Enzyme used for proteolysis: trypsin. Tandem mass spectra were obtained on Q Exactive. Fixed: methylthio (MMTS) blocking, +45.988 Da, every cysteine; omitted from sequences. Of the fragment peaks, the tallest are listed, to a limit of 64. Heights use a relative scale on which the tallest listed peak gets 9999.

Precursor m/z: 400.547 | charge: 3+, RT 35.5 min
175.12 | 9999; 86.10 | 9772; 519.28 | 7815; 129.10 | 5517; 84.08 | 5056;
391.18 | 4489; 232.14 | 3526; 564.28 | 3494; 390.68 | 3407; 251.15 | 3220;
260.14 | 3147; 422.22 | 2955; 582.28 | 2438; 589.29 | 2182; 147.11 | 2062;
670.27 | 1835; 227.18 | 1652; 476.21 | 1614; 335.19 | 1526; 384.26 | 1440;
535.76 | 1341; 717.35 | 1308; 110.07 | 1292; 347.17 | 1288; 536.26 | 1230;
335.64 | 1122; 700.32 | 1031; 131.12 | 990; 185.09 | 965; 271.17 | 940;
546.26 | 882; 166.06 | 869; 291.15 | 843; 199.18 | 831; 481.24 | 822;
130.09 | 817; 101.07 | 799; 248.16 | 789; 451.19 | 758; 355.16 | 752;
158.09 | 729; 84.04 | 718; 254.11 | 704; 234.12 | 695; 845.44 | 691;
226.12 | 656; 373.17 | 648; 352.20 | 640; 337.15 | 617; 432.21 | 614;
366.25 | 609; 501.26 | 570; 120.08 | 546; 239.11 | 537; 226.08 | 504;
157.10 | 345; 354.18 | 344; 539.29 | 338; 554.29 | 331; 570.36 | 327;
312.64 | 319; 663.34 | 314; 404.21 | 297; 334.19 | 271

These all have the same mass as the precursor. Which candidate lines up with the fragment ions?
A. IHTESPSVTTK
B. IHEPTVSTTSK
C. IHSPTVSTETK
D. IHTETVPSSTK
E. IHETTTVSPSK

Option D.

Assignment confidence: secure
Assignments: 86.10: immonium L/I, 519.28: y5, 129.10: y1-H2O, 84.08: immonium K-NH3, 564.28: b5-H2O, 251.15: b2, 260.14: y5 2+, 422.22: y4, 582.28: b5, 147.11: y1, 335.19: y3, 110.07: immonium H, 481.24: b4, 130.09: y1-NH3, 248.16: y2, 84.04: immonium E-H2O, 373.17: internal-PSST, 352.20: b3, 501.26: y5-H2O, 554.29: a5, 663.34: b6-H2O, 404.21: y4-H2O, 334.19: b3-H2O